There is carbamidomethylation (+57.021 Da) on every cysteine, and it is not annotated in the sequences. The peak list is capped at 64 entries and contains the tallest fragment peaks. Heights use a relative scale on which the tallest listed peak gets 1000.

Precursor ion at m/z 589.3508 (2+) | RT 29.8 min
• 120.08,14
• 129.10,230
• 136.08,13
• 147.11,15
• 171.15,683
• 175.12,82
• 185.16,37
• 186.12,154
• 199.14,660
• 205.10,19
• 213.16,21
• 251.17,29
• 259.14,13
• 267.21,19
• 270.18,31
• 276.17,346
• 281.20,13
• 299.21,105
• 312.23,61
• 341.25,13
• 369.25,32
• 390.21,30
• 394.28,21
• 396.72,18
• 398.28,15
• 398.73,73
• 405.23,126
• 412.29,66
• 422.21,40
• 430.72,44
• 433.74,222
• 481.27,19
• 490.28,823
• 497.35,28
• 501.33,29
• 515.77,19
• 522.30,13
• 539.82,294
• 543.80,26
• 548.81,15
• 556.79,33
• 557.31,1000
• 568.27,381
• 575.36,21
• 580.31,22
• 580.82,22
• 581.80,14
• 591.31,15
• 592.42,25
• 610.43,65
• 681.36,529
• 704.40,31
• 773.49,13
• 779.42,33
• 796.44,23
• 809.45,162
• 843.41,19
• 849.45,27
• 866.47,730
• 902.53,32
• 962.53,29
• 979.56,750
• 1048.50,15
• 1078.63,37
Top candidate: VVLGKLYETR
ID confidence: confident, 99%
Modifications: none
Calculated monoisotopic mass: 1176.6867 Da
Explained intensity: 78%
Bonds covered: 9 of 9
Fragment matches:
175.12 y1
276.17 y2
568.27 y4
681.36 y5
809.45 y6
405.23 y6++
866.47 y7
433.74 y7++
979.56 y8
490.28 y8++
1078.63 y9
539.82 y9++
199.14 b2
312.23 b3
369.25 b4
497.35 b5
610.43 b6
773.49 b7
902.53 b8
259.14 y2-NH3
396.72 y6-NH3++
849.45 y7-NH3
962.53 y8-NH3
481.27 y8-H2O++
592.42 b6-H2O
171.15 a2
341.25 a4
185.16 internal VL-CO
186.12 internal GK
213.16 internal VL
270.18 internal VLG
299.21 internal LGK
398.28 internal VLGK
412.29 internal LGKL
136.08 Imm-Y

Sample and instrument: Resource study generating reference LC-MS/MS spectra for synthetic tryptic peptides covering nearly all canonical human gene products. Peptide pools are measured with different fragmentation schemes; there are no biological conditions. Recorded for this sample: run type: standard. MS/MS fragmentation: HCD. No biological sample was used; the peptides were synthesised.